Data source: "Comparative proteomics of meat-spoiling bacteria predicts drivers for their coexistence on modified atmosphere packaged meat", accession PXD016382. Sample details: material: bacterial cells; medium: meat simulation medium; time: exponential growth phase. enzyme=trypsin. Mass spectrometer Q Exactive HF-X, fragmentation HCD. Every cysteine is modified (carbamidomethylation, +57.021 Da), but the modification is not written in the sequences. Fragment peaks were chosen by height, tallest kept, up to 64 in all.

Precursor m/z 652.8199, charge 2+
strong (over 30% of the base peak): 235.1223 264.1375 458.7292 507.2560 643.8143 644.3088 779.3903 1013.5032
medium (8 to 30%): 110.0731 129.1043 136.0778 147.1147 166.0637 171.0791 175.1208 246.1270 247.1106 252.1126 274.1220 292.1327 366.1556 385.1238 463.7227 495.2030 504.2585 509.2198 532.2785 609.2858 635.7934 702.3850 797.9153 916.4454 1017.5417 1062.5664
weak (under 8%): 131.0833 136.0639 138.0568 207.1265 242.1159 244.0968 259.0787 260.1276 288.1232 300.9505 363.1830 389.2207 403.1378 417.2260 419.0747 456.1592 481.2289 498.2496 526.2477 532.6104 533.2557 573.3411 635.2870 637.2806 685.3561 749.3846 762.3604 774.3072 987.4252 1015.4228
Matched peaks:
- imm. H, 110.0731
- imm. Y, 136.0778
- y1, 175.1208
- int PH-28, 207.1265
- int PH, 235.1223
- a2, 264.1375
- b2-18, 274.1220
- b2, 292.1327
- int PHQ, 363.1830
- y4, 417.2260
- y8^2+, 458.7292
- y9-18^2+, 498.2496
- y5, 504.2585
- y9^2+, 507.2560
- b4-17, 509.2198
- b4, 526.2477
- b5-17, 637.2806
- precursor-18^2+, 643.8143
- precursor-17^2+, 644.3088
- y7-17, 762.3604
- y7, 779.3903
- y8, 916.4454
- y9, 1013.5032
Best candidate: QYPHQFSGGQR - 0.99
PTMs: none; Molecular formula: C57H81N19O17; Theoretical neutral mass: 1303.6058 Da; Intensity explained: 63%